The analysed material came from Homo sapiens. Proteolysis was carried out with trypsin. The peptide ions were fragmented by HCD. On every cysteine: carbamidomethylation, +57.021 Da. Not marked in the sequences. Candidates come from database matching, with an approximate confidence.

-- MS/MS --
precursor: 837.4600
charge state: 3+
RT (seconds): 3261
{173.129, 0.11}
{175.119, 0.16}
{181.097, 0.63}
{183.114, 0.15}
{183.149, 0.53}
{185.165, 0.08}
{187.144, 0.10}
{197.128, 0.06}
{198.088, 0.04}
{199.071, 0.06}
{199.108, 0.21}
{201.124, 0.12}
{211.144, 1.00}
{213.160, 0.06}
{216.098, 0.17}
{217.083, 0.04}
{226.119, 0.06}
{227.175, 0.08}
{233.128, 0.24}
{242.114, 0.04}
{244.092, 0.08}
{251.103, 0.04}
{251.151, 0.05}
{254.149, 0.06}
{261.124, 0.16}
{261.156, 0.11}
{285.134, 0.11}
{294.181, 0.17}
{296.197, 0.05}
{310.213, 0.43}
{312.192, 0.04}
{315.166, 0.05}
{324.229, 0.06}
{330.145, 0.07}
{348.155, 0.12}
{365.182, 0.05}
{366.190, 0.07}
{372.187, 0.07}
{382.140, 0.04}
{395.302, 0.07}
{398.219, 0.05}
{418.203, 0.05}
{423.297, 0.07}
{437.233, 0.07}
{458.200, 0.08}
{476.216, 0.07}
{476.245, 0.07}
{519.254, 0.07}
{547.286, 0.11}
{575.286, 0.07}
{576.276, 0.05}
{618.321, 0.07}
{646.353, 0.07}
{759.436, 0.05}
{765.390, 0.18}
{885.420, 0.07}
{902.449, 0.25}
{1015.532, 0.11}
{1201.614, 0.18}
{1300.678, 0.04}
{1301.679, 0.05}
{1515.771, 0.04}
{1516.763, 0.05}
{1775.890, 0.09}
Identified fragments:
175.119,y(1)
181.097,b(2)-H2O
199.108,b(2)
294.181,b(3)-H2O
310.213,int PLV
312.192,b(3)
315.166,int SQV
324.229,int LPL
330.145,int PYS-H2O
348.155,int PYS
398.219,int IHF
418.203,y(3)
423.297,int LPLV
437.233,int WIH
476.216,int PYSQ
519.254,y(4)
575.286,int PYSQV
618.321,y(5)
765.390,y(6)
885.420,y(7)-NH3
902.449,y(7)
1015.532,y(8)
1201.614,y(9)
1300.678,y(10)
1301.679,y(10) 13C
1515.771,y(12)
1516.763,y(12) 13C
1775.890,y(14)
Call: PTLPLVIPYSQVWIHFVTNER picked at isotope +1
Probability: 0.90
Modifications: none; Calculated mass: 2508.3529 Da; Intensity explained: 45%; Backbone bonds with an ion: 13 of 20; Protein match: Cubilin (CUBN, O60494); Organism: Homo sapiens; Residues the ladder does not order: P1-T2, P4-I7, P8-Y9, S10-Q11, N19-E20